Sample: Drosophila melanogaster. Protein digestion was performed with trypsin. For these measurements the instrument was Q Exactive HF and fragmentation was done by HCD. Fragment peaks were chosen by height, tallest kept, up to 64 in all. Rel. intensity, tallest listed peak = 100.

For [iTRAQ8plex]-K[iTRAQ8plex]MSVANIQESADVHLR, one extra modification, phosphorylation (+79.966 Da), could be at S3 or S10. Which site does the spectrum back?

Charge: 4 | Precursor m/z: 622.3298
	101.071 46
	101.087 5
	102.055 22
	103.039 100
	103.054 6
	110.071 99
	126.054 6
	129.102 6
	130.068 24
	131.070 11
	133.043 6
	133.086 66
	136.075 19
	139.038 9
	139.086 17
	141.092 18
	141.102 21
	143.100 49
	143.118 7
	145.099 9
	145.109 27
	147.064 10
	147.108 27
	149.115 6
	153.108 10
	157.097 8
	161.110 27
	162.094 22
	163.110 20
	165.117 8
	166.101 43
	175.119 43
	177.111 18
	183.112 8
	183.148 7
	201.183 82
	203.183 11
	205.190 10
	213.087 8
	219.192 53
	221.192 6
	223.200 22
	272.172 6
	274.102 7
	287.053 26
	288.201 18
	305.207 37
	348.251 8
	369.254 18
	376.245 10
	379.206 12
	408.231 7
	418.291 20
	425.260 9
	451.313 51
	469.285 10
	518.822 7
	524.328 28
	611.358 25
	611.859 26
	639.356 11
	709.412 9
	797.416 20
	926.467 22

Ion(s) y7 at 797.416 and y8 at 926.467: match for S3, no match for S10. Site: S3. Peptide: [iTRAQ8plex]-K[iTRAQ8plex]MS[Phospho]VANIQESADVHLR.

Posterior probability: 99%
Fragment assignments: 110.071 H immonium | 101.071 Q immonium | 175.119 y1 | 524.328 y4 | 611.859 b6-H3PO4^2 13C | 611.358 b6-H3PO4^2 | 102.055 E immonium | 926.467 y8 | 797.416 y7 | 288.201 y2 | 369.254 b1^2 | 639.356 y5 | 469.285 b3-H3PO4^2 | 425.260 y3 | 274.102 int SAD | 518.822 b4-H3PO4^2 | 408.231 y3-NH3